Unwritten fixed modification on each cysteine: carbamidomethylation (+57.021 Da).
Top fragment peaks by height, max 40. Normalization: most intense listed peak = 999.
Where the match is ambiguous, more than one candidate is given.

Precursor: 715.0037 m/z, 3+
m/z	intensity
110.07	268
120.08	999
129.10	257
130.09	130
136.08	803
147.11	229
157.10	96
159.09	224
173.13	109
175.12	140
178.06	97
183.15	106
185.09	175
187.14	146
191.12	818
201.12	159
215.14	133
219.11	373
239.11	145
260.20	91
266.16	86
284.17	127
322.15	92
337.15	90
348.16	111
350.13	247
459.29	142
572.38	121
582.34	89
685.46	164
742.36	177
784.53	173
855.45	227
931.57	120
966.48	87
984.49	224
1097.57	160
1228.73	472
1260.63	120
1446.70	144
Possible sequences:
#1 AFEWYGEYLELCGQLHK (confident)
Formula: C100H139N23O28S
Mass error: +0.6 ppm
Explained intensity: 68%
Backbone bonds with an ion: 11 of 16
Neutral mass: 2141.989 Da
Assigned peaks: 110.07 = Imm-H | 120.08 = Imm-F | 129.10 = y1-H2O+ | 130.09 = y1-NH3+ | 136.08 = Imm-Y | 147.11 = y1+ | 159.09 = Imm-W | 191.12 = a2+ | 219.11 = b2+ | 266.16 = y2-H2O+ | 284.17 = y2+ | 348.16 = b3+ | 350.13 = YGE internal | 582.34 = y5+ | 742.36 = y6+ | 855.45 = y7+ | 966.48 = y8-H2O+ | 984.49 = y8+ | 1097.57 = y9+ | 1260.63 = y10+ | 1446.70 = y12+

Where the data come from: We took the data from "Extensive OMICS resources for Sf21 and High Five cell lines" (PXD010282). Organisms in this study: Spodoptera frugiperda and Trichoplusia ni. Recorded for this sample: strain: Sf21; material: cells; extract: tryptic peptides, high pH reversed-phase prefractionated; method: MaxQuant Andromeda peak list, HCD FTMS. Protease: trypsin. Fragment m/z values are singly charged equivalents where a charge could be assigned, and as recorded otherwise.